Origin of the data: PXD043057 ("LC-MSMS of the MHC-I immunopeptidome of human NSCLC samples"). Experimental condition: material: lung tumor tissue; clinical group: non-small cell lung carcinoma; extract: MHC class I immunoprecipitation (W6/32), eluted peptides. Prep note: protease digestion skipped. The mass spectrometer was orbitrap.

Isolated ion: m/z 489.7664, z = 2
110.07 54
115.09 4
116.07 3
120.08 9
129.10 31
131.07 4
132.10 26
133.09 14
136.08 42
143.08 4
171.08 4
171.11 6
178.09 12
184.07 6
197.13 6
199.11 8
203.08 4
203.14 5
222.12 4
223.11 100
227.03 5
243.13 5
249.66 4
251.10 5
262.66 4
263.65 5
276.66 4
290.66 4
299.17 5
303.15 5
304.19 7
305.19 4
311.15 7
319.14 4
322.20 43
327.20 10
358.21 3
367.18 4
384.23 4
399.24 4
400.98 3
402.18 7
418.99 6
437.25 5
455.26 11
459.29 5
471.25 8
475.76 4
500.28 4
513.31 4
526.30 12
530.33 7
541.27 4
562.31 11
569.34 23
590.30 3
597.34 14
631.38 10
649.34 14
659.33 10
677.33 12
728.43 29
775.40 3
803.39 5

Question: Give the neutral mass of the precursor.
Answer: First m/z − 1.00728, then × 2: 977.518 Da.

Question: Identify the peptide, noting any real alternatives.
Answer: SYPTKQAAL (0.98)

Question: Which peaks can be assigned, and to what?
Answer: 132.10 is y1, 203.14 is y2, 530.33 is y5, 631.38 is y6, 728.43 is y7, 251.10 is b2, 384.23 is y4-H2O, 223.11 is a2, 327.20 is internal PTK, 358.21 is internal TKQ, 399.24 is internal KQAA, 455.26 is internal PTKQ, 526.30 is internal PTKQA, 597.34 is internal PTKQAA, 136.08 is imm(Y)

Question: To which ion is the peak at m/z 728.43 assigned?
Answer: What appears at m/z 728.43 is y7, namely the last 7 residues (PTKQAAL), charge 1+.

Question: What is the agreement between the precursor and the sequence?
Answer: Computed m/z 489.7664, giving +0.1 ppm error.